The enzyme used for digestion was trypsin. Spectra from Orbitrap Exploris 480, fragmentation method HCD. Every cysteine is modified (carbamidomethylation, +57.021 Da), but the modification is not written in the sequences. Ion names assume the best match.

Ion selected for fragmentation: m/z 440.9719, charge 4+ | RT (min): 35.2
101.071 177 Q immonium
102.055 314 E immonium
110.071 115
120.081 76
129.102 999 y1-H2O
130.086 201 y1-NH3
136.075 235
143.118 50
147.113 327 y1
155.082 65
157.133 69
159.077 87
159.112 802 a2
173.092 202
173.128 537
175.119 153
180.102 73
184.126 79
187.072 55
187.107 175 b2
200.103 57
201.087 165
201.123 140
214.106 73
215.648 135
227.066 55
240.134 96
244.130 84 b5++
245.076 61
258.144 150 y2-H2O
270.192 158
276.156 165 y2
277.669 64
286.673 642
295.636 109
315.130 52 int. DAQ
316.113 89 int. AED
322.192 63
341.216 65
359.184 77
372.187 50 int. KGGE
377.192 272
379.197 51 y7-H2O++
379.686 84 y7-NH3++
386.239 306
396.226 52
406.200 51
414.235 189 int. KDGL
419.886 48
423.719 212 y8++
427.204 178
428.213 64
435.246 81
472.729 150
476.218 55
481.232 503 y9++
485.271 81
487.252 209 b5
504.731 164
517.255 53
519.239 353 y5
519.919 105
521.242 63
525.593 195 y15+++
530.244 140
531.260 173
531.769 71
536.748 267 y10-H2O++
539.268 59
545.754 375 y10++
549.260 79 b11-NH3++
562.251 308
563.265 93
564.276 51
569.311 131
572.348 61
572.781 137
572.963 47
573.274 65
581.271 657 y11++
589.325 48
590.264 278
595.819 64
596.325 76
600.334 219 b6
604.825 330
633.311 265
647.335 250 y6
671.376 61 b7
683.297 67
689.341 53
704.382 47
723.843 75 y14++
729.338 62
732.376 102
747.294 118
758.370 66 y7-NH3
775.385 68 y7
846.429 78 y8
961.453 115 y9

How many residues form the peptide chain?
Peptide length = 17 residues.

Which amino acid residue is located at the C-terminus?
Lysine, i.e. K.

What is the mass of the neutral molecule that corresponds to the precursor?
Using (m/z − 1.00728) × 4, the mass is 1759.858 Da.

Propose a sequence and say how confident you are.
{"SVKDGLAEDAQKGGEEK": "very strong, 99%"}

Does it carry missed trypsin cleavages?
No cut occurred after K3 and K12, so the count is 2.